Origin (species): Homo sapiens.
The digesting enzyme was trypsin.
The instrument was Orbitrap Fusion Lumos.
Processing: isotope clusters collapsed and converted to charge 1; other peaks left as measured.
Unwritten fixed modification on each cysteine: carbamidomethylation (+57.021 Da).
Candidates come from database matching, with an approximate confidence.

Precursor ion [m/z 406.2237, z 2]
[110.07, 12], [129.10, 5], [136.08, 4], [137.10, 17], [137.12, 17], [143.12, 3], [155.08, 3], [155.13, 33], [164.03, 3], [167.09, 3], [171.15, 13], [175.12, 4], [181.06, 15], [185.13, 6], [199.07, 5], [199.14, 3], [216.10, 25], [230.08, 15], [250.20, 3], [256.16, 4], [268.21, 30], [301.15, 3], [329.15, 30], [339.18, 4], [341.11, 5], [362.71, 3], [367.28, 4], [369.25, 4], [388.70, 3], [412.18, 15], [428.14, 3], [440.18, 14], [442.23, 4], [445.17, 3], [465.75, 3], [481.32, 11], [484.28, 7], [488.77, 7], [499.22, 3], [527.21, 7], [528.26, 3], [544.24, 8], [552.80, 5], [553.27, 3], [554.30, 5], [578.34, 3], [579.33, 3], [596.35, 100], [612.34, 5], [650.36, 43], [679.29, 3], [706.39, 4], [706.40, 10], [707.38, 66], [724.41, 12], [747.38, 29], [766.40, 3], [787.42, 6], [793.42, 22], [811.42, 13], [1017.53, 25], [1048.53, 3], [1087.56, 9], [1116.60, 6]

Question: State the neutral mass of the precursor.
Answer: In daltons, 810.433, from (m/z − 1.00728) × 2.

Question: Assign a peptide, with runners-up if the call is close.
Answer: SQDNVIK(+8.01)
P(correct): 99%

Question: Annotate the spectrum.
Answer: y(1) at 155.13; y(2) at 268.21; y(3) at 367.28; y(4) at 481.32; y(5) at 596.35; y(6) at 724.41; y(6)++ at 362.71; b(2) at 216.10; b(4) at 445.17; b(5) at 544.24; y(1)-H2O at 137.12; y(2)-H2O at 250.20; y(5)-H2O at 578.34; y(5)-NH3 at 579.33; y(6)-H2O at 706.40; y(6)-NH3 at 707.38; b(2)-NH3 at 199.07; b(4)-NH3 at 428.14; b(5)-NH3 at 527.21; internal-DN at 230.08; internal-DNV at 329.15; internal-DNVI at 442.23

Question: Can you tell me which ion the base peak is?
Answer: m/z 596.35 represents y(5), namely the last 5 residues (DNVIK), charge 1+.